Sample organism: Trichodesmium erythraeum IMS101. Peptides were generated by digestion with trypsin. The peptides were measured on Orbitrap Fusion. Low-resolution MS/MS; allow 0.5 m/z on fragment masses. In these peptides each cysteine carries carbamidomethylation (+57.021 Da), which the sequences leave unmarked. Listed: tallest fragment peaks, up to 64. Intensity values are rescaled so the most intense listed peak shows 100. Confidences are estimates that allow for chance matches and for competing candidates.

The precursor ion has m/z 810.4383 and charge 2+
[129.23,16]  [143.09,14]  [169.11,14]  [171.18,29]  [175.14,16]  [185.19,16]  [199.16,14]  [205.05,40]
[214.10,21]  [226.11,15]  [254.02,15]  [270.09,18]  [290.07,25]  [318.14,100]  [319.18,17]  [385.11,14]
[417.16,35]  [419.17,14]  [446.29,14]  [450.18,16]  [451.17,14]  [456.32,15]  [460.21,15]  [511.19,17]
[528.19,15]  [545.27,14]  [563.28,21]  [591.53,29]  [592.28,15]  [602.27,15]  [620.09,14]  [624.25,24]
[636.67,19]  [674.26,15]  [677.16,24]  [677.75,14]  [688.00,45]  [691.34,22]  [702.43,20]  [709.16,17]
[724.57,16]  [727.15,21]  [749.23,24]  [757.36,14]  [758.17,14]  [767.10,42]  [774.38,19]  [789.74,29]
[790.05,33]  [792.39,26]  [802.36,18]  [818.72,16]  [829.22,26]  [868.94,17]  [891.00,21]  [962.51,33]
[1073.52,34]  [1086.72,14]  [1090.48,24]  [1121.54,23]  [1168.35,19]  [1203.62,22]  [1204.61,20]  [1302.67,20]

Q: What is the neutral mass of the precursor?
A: Multiplying (m/z − 1.00728) by 2 gives a neutral mass of 1618.862 Da.

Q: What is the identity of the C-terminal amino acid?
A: The residue is lysine (K).

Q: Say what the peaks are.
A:
450.18  y4+
563.28  y5+ +L
691.34  y6+ +Q
792.39  y7+ +T
962.51  y9+ +GI
1090.48  y10+ +Q
1203.62  y11+ +I
602.27  y11++
1302.67  y12+ +V
205.05  b2+ +M[Oxidation]G
318.14  b3+ +L
417.16  b4+ +V
545.27  y5-H2O+
774.38  y7-H2O+
1073.52  y10-NH3+
290.07  a3+
1204.61  y11+ isotope

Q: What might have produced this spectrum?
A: M[Oxidation]GLVIQGITQLDTSK
Match probability: 99%